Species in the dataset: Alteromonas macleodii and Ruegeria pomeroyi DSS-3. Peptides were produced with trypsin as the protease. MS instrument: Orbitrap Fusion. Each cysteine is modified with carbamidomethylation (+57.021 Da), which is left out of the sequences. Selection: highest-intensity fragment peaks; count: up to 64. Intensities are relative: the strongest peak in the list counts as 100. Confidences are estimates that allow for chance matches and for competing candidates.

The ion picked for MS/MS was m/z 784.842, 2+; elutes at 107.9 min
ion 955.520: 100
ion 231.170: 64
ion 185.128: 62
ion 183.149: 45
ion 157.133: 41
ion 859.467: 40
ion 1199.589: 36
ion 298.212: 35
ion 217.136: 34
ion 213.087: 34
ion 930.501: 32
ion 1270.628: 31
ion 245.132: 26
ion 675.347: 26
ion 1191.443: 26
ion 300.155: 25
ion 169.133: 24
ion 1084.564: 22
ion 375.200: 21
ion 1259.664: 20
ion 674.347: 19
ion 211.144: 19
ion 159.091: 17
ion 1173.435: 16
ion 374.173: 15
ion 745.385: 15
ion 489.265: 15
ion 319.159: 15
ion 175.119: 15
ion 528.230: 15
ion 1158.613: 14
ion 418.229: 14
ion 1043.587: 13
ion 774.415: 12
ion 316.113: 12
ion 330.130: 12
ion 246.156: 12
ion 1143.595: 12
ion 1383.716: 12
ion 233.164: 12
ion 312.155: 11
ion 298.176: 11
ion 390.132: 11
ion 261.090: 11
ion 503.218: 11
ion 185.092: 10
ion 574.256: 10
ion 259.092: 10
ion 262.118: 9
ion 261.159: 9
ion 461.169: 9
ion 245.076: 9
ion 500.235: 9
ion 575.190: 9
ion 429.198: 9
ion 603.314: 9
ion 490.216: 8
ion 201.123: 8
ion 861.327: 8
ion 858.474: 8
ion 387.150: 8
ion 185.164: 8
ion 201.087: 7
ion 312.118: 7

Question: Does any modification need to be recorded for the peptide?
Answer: No modifications to list.

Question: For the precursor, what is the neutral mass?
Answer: The expression (m/z − 1.00728) × 2 evaluates to 1567.669 Da.

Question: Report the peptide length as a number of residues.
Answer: Residues: 15.

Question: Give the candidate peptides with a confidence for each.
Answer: LMEEAGDDTDGGFLV
Assignment confidence: almost certain, 99%

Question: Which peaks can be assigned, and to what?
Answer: 217.136 [a2], 231.170 [y2], 245.132 [b2], 374.173 [b3], 503.218 [b4], 574.256 [b5], 861.327 [b8], 1173.435 [b12-H2O], 1191.443 [b12]
Apparently also in the isolation window: GVPISPFDGHGQPYHIAGSDASGIVWAVGDK [z=4] - 319.159 [y3], 418.229 [y4], 489.265 [y5], 675.347 [y6], 774.415 [y7]